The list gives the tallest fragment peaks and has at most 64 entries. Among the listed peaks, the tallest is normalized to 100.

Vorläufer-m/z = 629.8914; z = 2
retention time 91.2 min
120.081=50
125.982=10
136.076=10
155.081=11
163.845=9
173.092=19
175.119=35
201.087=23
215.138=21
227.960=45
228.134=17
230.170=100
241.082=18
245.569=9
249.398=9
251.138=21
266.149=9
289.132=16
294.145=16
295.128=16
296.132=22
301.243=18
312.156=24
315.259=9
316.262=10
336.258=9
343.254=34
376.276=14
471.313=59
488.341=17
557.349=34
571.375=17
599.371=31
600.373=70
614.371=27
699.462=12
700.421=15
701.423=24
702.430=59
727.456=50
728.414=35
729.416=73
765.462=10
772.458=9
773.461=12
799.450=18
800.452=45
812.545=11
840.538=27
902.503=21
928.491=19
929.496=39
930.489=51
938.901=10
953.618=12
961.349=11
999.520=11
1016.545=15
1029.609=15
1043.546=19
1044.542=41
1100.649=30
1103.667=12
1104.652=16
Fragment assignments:
mz,ion
175.119,y1+ +R
702.430,y6+
557.349,b3+ +(tmt)-VLD
614.371,b4+ +G
727.456,b5+ +L
840.538,b6+ +L
953.618,b7+ +I
289.132,y2-NH3+
799.450,y7-H2O+
301.243,a1+
699.462,a5+
812.545,a6+
230.170,tag ion
What it could be:
#1 (tmt)-VLDGLLIMR (prob. 95%)
Mods: a TMT 6/10/11-plex tag on the N-terminus; Monoisotopic mass: 1257.7682 Da; Explained intensity: 27%; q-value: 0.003; Source protein: Peptidyl-prolyl cis-trans isomerase (Dmel\CG17266, Q4V5H1); Protein positions: 150-158; Species: Drosophila melanogaster; Neutral mass: 1257.768 Da

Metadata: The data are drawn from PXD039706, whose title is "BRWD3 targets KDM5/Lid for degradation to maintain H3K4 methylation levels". The sample was taken from Drosophila melanogaster. Sample conditions: material: embryos; time: 18-24 h after egg laying; extract: anti-HA immunoprecipitation; mixed conditions: BRWD3-HA IP and Oregon-R control IP, 3 replicates each. Protease for the digest: trypsin. Instrument and fragmentation method: Orbitrap Fusion, HCD.